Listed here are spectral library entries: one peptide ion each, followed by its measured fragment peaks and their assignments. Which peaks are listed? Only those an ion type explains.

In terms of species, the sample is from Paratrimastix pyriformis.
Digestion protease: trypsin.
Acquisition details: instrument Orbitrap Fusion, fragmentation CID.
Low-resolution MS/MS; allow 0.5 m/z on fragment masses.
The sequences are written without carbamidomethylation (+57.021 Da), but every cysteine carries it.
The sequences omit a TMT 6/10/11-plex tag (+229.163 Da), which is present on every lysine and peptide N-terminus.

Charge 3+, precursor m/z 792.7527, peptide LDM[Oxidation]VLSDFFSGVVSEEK
m/z 376.3, int 27, id y1
m/z 505.2, int 58, id y2
m/z 583.9, int 24, id b8^2+
m/z 634.3, int 44, id y3
m/z 657.2, int 26, id b9^2+
m/z 704.1, int 10, id b4
m/z 721.3, int 100, id y4
m/z 729.3, int 6, id b11^2+
m/z 769.9, int 10, id b12-H2O^2+
m/z 778.9, int 64, id b12^2+
m/z 817.4, int 14, id b5
m/z 819.3, int 8, id b13-H2O^2+
m/z 820.4, int 27, id y5
m/z 828.7, int 93, id b13^2+
m/z 863.1, int 6, id b14-H2O^2+
m/z 872.0, int 29, id b14^2+
m/z 904.3, int 5, id b6
m/z 919.3, int 7, id y6
m/z 927.5, int 23, id b15-H2O^2+
m/z 1000.9, int 8, id b16^2+
m/z 1019.6, int 8, id b7
m/z 1045.5, int 6, id y8-H2O
m/z 1166.6, int 6, id b8
m/z 1313.7, int 8, id b9
Chance of being right: 0.99

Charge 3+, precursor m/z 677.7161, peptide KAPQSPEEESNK
m/z 442.7, int 37, id b4^2+
m/z 485.9, int 17, id b5^2+
m/z 577.2, int 37, id y3
m/z 599.0, int 21, id b7^2+
m/z 658.5, int 23, id b2
m/z 663.7, int 21, id b8^2+
m/z 672.0, int 100, id parent-H2O^3+
m/z 706.3, int 16, id y4
m/z 1061.5, int 13, id y7
Chance of being right: 0.99

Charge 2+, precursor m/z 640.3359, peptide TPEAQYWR
m/z 303.3, int 12, id a1
m/z 331.3, int 30, id b1
m/z 344.3, int 7, id y2-NH3
m/z 507.1, int 6, id y3-NH3
m/z 524.2, int 4, id y3
m/z 529.2, int 3, id a3
m/z 557.2, int 28, id b3
m/z 628.2, int 6, id b4
m/z 631.2, int 54, id parent-H2O^2+
m/z 723.3, int 34, id y5
m/z 728.4, int 2, id a5
m/z 756.2, int 17, id b5
m/z 852.4, int 2, id y6
m/z 919.5, int 25, id b6
m/z 949.5, int 100, id y7
m/z 1077.6, int 3, id a7
m/z 1105.5, int 11, id b7
Chance of being right: 0.99

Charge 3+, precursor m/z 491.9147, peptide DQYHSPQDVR
m/z 175.1, int 3, id y1
m/z 274.2, int 53, id y2
m/z 345.3, int 5, id b1
m/z 387.2, int 8, id b4^2+
m/z 430.8, int 19, id b5^2+
m/z 470.6, int 10, id b6-H2O^2+
m/z 473.4, int 3, id b2
m/z 486.0, int 25, id parent-H2O^3+
m/z 591.9, int 32, id b8-H2O^2+
m/z 600.9, int 100, id b8^2+
m/z 614.3, int 12, id y5
m/z 615.3, int 3, id y5 M+1
m/z 636.5, int 6, id b3
m/z 701.4, int 6, id y6
m/z 773.4, int 3, id b4
m/z 860.3, int 3, id b5
Chance of being right: 0.99

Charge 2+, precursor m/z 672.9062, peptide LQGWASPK
m/z 343.3, int 40, id b1
m/z 376.3, int 26, id y1
m/z 471.3, int 36, id b2
m/z 473.3, int 100, id y2
m/z 528.3, int 25, id b3
m/z 560.3, int 40, id y3
m/z 631.3, int 51, id y4
m/z 664.0, int 53, id parent-H2O^2+
m/z 714.3, int 37, id b4
m/z 785.4, int 40, id b5
m/z 817.5, int 25, id y5
m/z 844.5, int 13, id a6
m/z 872.5, int 59, id b6
m/z 874.5, int 45, id y6
m/z 985.5, int 23, id y7-NH3
m/z 1002.6, int 40, id y7
Chance of being right: 0.99